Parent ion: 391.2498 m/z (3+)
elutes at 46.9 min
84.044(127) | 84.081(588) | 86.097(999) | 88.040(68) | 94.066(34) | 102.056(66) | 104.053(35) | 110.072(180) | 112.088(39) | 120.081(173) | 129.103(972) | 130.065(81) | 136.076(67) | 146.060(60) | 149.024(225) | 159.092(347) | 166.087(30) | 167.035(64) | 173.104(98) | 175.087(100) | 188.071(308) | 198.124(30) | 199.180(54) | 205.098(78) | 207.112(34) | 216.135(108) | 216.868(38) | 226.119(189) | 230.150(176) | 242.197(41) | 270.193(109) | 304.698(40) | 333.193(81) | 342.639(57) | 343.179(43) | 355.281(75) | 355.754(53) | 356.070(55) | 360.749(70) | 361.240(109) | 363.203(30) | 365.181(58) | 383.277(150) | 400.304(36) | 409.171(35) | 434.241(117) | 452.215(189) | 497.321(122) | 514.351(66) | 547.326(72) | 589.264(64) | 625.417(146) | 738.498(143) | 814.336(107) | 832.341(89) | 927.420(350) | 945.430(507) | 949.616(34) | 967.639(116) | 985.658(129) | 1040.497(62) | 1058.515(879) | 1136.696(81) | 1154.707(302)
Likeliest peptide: RILNKLTKW - weak; RLLNKLTKW - weak
Identified fragments, taking the likeliest candidate:
84.081  immonium K-17
86.097  immonium L/I
112.088  immonium R-17
159.092  immonium W
205.098  y_1
242.197  a_2
270.193  b_2
304.698  b_5-17^2
333.193  y_2
355.281  a_3
360.749  b_6-18^2
361.240  b_6-17^2
383.277  b_3
434.241  y_3
497.321  b_4
547.326  y_4
625.417  b_5
738.498  b_6
967.639  b_8

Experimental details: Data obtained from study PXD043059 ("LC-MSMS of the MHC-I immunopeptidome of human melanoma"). Species of origin: Homo sapiens. Conditions of this sample: extract: MHC class I immunoprecipitated peptides. Undigested sample; no protease applied. The mass spectrometer was orbitrap.